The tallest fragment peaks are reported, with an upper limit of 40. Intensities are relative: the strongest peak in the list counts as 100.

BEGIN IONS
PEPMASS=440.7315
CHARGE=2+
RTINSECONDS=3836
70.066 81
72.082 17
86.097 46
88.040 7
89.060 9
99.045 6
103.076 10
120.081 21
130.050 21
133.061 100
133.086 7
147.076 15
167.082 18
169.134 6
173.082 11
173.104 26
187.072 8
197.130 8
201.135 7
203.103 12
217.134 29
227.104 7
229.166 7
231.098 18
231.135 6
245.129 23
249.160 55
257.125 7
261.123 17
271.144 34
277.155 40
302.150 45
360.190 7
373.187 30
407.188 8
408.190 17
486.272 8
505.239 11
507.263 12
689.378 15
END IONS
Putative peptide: LYVPFGAN
Certainty: high
Modifications: none | Molecular formula: C43H61N9O11 | Monoisotopic mass: 879.4491 Da | Share of listed intensity explained: 69% | Source protein: Ameloblastin (AMBN, Q9NP70) | Species: Homo sapiens | Measured neutral mass: 879.448 Da | Residues the ladder does not order: L1-Y2, G6-A7
Fragment assignments: 133.061 y1 +N, 261.123 y3 +GA, 408.190 y4 +F, 505.239 y5 +P, 277.155 b2 +LY, 187.072 y2-NH3, 249.160 a2, 169.134 internal VP-CO, 197.130 internal VP, 217.134 internal PF-CO, 245.129 internal PF, 302.150 internal PFG, 360.190 internal YVP, 373.187 internal PFGA, 507.263 internal YVPF, 70.066 P immonium, 72.082 V immonium, 86.097 L/I immonium, 120.081 F immonium

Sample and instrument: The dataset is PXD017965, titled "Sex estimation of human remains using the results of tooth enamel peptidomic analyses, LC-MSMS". Sample source (organism): Homo sapiens. Experimental condition: material: tooth enamel (archaeological remains). Enzyme: none (no digestion step). Instrument of acquisition: Q Exactive.